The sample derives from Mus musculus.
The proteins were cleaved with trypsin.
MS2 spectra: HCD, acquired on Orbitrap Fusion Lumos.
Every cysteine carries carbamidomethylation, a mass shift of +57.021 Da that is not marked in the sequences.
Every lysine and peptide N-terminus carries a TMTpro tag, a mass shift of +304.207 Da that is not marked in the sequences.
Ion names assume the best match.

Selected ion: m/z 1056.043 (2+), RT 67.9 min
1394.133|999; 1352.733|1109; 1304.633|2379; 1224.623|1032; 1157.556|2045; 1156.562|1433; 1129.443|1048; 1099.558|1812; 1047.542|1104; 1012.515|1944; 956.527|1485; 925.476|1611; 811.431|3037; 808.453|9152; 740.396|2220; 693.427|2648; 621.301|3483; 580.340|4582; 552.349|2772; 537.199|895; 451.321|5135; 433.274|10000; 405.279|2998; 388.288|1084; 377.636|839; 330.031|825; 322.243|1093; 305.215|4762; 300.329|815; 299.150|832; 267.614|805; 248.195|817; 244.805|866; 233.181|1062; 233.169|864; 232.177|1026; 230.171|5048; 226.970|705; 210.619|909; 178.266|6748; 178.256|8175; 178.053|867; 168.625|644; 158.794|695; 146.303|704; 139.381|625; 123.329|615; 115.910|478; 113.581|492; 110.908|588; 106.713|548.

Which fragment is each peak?
451.32 y1
740.40 y3
811.43 y4
925.48 y5
1012.52 y6
1156.56 y8
433.27 b1
580.34 b2
693.43 b3
808.45 b4
405.28 a1
552.35 a2
305.22 intact tag
1157.56 y8 isotope

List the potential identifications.
QFLDFGSSNACEK
How sure: 99%

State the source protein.
[Pyruvate dehydrogenase (acetyl-transferring)] kinase isozyme 2, mitochondrial (Pdk2, Q9JK42), residues 35 to 47.

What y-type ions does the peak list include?
y1, y3, y4, y5, y6 and y8.

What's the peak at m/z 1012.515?
m/z 1012.515 represents y6, namely the last 6 residues (SNACEK), charge 1+.